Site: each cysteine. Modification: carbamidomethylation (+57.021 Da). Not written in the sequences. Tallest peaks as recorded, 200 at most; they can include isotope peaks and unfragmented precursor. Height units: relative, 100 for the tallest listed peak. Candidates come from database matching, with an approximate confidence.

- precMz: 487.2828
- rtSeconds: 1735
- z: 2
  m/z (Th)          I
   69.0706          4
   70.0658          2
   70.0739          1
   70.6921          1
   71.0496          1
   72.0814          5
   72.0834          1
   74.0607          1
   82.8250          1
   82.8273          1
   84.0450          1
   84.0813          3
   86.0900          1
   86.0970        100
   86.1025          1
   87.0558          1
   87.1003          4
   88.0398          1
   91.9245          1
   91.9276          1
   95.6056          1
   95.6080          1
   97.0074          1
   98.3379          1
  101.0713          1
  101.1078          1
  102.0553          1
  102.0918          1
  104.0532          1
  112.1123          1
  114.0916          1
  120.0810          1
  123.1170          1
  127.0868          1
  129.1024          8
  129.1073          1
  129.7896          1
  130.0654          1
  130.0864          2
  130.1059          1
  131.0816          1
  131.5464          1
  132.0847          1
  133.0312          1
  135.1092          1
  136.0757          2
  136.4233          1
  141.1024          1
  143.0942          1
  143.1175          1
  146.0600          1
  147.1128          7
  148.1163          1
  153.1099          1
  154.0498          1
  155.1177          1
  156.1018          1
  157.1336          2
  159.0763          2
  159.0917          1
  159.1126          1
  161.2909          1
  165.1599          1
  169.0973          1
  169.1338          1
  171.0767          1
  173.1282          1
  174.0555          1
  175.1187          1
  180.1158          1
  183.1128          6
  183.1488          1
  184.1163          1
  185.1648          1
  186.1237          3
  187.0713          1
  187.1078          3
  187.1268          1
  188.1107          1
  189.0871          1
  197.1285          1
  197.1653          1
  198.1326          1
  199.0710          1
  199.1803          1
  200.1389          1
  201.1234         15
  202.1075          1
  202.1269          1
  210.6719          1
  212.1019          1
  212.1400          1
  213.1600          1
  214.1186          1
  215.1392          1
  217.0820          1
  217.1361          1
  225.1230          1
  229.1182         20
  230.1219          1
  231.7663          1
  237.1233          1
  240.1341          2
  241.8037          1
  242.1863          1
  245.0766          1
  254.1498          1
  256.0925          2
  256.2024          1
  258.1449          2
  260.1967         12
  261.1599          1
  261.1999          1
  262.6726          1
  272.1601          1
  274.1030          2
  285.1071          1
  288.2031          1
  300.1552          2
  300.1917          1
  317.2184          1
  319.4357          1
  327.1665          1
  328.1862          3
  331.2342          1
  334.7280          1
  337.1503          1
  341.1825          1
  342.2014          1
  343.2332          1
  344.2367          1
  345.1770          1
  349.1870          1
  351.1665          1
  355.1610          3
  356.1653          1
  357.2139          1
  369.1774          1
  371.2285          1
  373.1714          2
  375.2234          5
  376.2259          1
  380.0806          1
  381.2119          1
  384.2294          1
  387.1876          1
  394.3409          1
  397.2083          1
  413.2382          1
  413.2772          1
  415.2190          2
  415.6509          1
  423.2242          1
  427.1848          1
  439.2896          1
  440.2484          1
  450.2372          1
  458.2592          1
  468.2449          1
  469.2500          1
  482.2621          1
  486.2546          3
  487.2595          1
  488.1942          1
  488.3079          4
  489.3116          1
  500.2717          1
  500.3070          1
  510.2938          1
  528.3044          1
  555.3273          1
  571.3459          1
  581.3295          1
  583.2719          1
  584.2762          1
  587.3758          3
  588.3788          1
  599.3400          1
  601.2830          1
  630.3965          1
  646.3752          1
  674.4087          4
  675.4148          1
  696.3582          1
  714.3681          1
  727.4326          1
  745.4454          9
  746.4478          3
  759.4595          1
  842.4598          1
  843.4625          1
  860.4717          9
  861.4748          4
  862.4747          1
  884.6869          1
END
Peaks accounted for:
147.11: y1 +K
260.20: y2 +L
375.22: y3 +D
587.38: y5 +VL
674.41: y6 +S
745.45: y7 +A
860.47: y8 +D
229.12: b2 +ID
300.16: b3 +A
387.19: b4 +S
599.34: b6 +VL
714.37: b7 +D
129.10: y1-H2O
130.09: y1-NH3
242.19: y2-H2O
357.21: y3-H2O
727.43: y7-H2O
842.46: y8-H2O
369.18: b4-H2O
468.24: b5-H2O
581.33: b6-H2O
696.36: b7-H2O
201.12: a2
272.16: a3
571.35: a6
131.08: int. AS-CO
159.08: int. AS
159.11: int. SV-CO
169.10: int. SV-H2O
185.16: int. VL-CO
187.07: int. DA
187.11: int. SV
213.16: int. VL
240.13: int. ASV-H2O
256.09: int. DAS-H2O
258.14: int. ASV
274.10: int. DAS
300.19: int. SVL
328.19: int. VLD
342.20: int. LDL
371.23: int. ASVL
373.17: int. DASV
415.22: int. SVLD
72.08: Imm-V
84.08: Imm-K-NH3
86.10: Imm-L/I
88.04: Imm-D
101.11: Imm-K
87.10: Imm-L/I iso1
148.12: y1 iso1
188.11: int. SV iso1
202.13: a2 iso1
230.12: b2 iso1
261.20: y2 iso1
376.23: y3 iso1
469.25: b5-H2O iso1
588.38: y5 iso1
675.41: y6 iso1
746.45: y7 iso1
843.46: y8-H2O iso1
861.47: y8 iso1
862.47: y8 iso2
Interpretation: IDASVLDLK
Estimated probability: 99%
Chemical formula: C43H76N10O15 | Calculated monoisotopic mass: 972.5492 Da | Error: +1.9 ppm | Share of listed intensity explained: 79% | Bonds covered: 7 of 8 | Observed mass: 972.551 Da | Order not fixed by the main ion series: V5-L6

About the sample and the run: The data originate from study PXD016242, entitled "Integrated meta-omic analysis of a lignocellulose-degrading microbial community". Sample conditions: organism: SEM1b microbial consortium (Ruminiclostridium thermocellum, Coprothermobacter proteolyticus, Methanothermobacter thermautotrophicus and others); material: cells from culture; medium: spruce cellulose medium; time: 13 h. The digest was prepared with trypsin. Acquisition details: instrument Q Exactive, fragmentation HCD.